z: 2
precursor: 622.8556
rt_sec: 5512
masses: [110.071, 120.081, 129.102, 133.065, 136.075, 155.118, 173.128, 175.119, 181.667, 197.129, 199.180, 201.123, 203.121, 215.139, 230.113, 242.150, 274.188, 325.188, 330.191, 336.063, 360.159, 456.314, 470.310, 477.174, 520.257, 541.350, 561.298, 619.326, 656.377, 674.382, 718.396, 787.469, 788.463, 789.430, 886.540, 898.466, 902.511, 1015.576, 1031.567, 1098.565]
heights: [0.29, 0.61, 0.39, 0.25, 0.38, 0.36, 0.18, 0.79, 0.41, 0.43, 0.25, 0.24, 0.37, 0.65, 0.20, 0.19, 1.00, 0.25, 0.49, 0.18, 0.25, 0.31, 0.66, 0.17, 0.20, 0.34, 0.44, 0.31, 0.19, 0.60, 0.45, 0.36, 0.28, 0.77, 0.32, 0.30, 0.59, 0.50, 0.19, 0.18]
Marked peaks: 175.119 -> y1+, 197.129 -> b2-H2O+, 215.139 -> b2+, 274.188 -> y2+, 325.188 -> b3-H2O+, 520.257 -> y4+, 619.326 -> y5+, 718.396 -> y6+, 789.430 -> y7+, 902.511 -> y8+
Proposed peptide: ITQLAVVMDVR, 0.99
Elemental formula: C54H97N15O16S
Calculated mass: 1243.6958 Da
Error: +0.6 ppm
Bonds covered: 8 of 10
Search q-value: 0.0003
Measured neutral mass: 1243.697 Da

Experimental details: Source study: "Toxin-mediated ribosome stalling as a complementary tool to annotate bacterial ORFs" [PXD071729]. The sample is from Mycobacterium tuberculosis H37Rv. Proteins were subjected to digestion with trypsin. MS/MS acquired on Orbitrap Eclipse.